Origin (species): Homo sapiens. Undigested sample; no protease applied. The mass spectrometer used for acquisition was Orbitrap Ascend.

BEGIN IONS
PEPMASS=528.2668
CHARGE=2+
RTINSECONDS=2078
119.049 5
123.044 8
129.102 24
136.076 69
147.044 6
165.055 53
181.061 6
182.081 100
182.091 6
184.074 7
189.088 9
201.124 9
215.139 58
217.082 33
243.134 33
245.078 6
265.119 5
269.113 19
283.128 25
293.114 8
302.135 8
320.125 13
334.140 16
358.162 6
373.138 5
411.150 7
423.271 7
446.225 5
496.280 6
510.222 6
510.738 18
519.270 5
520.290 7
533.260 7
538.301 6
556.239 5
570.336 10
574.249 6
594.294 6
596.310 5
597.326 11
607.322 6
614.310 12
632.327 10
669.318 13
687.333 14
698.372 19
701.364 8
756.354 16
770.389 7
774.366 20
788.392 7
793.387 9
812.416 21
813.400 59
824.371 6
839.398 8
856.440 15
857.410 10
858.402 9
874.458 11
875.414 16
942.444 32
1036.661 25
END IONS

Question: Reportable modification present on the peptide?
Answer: Modifications to report: none.

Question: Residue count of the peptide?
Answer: Number of residues: 9.

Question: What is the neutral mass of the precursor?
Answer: The neutral mass is 1054.519 Da, from (m/z − 1.00728) × 2.

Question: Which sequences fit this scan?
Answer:
1. IEDTTKSVY (0.99)

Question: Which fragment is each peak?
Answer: 136.076 = imm Y, 182.081 = y1, 189.088 = int(DT-CO), 215.139 = a2, 217.082 = int(DT), 243.134 = b2, 358.162 = b3, 446.225 = int(DTTK), 496.280 = y4, 597.326 = y5, 698.372 = y6, 813.400 = y7, 856.440 = b8-H2O, 874.458 = b8, 942.444 = y8
Apparently also in the isolation window: DENKSLSTY, 2+, precursor 528.75. Ions: 245.078 = b2, 283.128 = y2, 574.249 = b5, 687.333 = b6, 774.366 = b7, 812.416 = y7, 875.414 = b8